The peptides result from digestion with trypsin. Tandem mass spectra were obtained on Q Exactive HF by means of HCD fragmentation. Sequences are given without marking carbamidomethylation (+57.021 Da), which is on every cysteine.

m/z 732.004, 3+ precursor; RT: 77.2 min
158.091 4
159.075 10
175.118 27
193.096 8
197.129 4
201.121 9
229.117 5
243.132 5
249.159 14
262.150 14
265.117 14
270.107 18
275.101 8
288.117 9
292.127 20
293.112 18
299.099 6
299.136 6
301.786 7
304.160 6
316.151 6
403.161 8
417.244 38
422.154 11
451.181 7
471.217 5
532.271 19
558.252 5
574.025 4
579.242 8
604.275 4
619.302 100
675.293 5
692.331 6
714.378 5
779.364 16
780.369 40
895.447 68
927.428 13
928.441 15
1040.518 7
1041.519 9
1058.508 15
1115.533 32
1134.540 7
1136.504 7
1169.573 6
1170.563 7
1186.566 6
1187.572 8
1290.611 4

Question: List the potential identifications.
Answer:
- ASEYQLNDSAGYYLSDLER: firm

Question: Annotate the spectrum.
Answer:
- 175.118: y1
- 304.160: y2
- 417.244: y3
- 532.271: y4
- 619.302: y5
- 895.447: y7
- 1058.508: y8
- 1115.533: y9
- 1186.566: y10
- 159.075: b2
- 288.117: b3
- 451.181: b4
- 579.242: b5
- 692.331: b6
- 158.091: y1-NH3
- 714.378: y6-H2O
- 1040.518: y8-H2O
- 270.107: b3-H2O
- 675.293: b6-NH3
- 201.121: internal LS
- 229.117: internal DL
- 243.132: internal LE
- 265.117: internal EY-CO
- 275.101: internal EY-H2O
- 292.127: internal YQ
- 293.112: internal EY
- 316.151: internal LSD
- 471.217: internal QLND
- 1041.519: y8-H2O isotope
- 1187.572: y10 isotope

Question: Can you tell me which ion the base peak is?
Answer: m/z 619.302 is identified as y5, representing the last 5 residues (SDLER), charge 1+.

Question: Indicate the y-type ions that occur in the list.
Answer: y1, y2, y3, y4, y5, y7, y8, y9 and y10.